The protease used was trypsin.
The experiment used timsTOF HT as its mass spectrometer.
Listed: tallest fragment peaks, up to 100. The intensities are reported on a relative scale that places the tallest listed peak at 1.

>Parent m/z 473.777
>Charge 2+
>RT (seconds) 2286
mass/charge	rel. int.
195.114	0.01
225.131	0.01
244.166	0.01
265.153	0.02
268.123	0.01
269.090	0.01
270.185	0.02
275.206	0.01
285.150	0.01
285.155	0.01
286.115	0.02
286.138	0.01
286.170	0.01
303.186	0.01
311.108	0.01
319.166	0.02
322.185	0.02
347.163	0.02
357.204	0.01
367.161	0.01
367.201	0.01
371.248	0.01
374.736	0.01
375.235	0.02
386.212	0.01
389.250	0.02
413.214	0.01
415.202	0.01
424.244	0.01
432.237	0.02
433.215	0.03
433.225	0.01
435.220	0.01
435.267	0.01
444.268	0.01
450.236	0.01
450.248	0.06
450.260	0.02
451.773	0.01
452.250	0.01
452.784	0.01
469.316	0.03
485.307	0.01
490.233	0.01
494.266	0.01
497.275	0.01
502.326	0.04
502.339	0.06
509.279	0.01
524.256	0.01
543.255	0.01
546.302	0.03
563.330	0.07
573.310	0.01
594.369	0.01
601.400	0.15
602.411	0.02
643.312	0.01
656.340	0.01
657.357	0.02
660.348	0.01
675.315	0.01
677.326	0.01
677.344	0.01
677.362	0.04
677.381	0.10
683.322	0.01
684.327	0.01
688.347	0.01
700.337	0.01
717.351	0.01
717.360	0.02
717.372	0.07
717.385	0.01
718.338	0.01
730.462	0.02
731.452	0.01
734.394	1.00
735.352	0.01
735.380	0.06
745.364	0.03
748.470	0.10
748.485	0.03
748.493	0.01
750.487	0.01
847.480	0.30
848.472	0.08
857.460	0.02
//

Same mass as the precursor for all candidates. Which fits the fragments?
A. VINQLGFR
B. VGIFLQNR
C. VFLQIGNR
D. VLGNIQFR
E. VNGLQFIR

D, VLGNIQFR.

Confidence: very high
Annotated peaks:
- 270.185: b3
- 285.155: int LGN
- 322.185: y2
- 367.201: b4-NH3
- 413.214: int GNIQ
- 424.244: y7(2+)
- 432.237: y3-H2O
- 433.215: y3-NH3
- 450.248: y3
- 546.302: y4-NH3
- 563.330: y4
- 660.348: y5-NH3
- 677.381: y5
- 717.372: y6-NH3
- 734.394: y6
- 847.480: y7